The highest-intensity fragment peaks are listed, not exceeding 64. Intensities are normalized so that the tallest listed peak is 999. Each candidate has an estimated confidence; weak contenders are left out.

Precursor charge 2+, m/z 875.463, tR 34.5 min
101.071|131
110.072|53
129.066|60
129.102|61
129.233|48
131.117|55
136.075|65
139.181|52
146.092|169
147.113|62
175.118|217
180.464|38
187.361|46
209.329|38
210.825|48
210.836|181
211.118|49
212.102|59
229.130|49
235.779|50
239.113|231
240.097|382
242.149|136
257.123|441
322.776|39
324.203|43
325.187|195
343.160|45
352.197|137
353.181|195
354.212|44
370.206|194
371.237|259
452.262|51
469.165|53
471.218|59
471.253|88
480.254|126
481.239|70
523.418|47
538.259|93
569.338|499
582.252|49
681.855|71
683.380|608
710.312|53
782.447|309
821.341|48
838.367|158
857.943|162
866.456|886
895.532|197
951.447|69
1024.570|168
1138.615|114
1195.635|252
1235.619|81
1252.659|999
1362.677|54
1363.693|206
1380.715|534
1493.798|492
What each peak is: y12 (1252.659), p-H2O++ (866.456), y6 (683.380), y13 (1380.715), y5 (569.338), y14 (1493.798), b2 (257.123), b2-NH3 (240.097), y7 (782.447), y3 (371.237), y11 (1195.635), b2-H2O (239.113), y1 (175.118), y13-NH3 (1363.693), y8 (895.532), b3-NH3 (353.181), b3 (370.206), y9 (1024.570), b8-NH3 (838.367), b3-H2O (352.197), internal QI (242.149), a1 (101.071), b4-H2O (480.254), y10 (1138.615), b5-NH3 (538.259), y13-H2O++ (681.855), b4-NH3 (481.239), b9-NH3 (951.447), internal NP (212.102), a2 (229.130), y3-NH3 (354.212)
ID: QQIQGGNEIVNPTPVR, confident, 99%
Modifications: none | Chemical formula: C74H124N24O25 | Theoretical neutral mass: 1748.9169 Da | Share of listed intensity explained: 80% | Bonds covered: 12 of 15 | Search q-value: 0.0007 | Protein match: Striatin-like (LOC116294898, A0A6P8I0P0) | Position in protein: 216-231 | Precursor neutral mass: 1748.911 Da | Residues whose order the peaks leave open: P12-T13, P14-V15

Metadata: Organism(s): Actinia fragacea. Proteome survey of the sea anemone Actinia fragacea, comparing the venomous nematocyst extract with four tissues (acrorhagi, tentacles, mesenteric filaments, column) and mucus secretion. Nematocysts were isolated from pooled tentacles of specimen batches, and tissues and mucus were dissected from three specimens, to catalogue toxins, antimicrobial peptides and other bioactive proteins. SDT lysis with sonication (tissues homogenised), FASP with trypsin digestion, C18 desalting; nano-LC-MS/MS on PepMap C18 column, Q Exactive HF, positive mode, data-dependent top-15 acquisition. Recorded for this sample: extract: SDT buffer protein extract, trypsin digest. The digest was prepared with trypsin. Fragmentation by HCD; spectra measured on Q Exactive HF.